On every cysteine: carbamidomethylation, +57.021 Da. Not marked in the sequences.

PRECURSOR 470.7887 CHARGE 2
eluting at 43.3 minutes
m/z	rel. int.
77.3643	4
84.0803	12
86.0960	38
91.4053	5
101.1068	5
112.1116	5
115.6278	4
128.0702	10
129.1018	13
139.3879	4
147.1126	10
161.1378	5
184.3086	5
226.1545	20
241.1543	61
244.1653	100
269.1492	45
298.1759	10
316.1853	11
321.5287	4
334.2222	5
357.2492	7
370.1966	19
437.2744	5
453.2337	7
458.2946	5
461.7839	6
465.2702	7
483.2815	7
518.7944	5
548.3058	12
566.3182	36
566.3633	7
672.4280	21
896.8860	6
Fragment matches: 147.11 = y1+ +K, 244.17 = y2+ +P, 357.25 = y3+ +I, 458.29 = y4+ +T, 672.43 = y6+ +TI, 269.15 = b2+ +[Delta:H(2)C(2)]-LE, 370.20 = b3+ +T, 483.28 = b4+ +I, 129.10 = y1-H2O+, 226.15 = y2-H2O+, 465.27 = b4-H2O+, 566.32 = b5-H2O+, 112.11 = a1+, 241.15 = a2+, 461.78 = parent-H2O++, 298.18 = int(TIT-H2O), 316.19 = int(TIT), 84.08 = K-NH3 immonium, 86.10 = L/I immonium, 101.11 = K immonium
Suggested sequence: [Delta:H(2)C(2)]-LETITIPK (very likely)
Modifications: an acetaldehyde adduct on the N-terminus
Calculated monoisotopic mass: 939.5641 Da
Precursor error: -1.3 ppm
Share of listed intensity explained: 83%
Cleavages seen: 6 of 7
Protein: Cell surface protein (CUB97_10955, A0A2M8M4K3)
Precursor neutral mass: 939.563 Da
Residues the ladder does not order: L1-E2

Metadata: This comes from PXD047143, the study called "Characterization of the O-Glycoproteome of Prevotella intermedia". The sample is from Prevotella intermedia ATCC 25611 = DSM 20706. Recorded for this sample: strain: ATCC 25611. Digestion protease: trypsin. The experiment used Orbitrap Fusion Lumos as its mass spectrometer.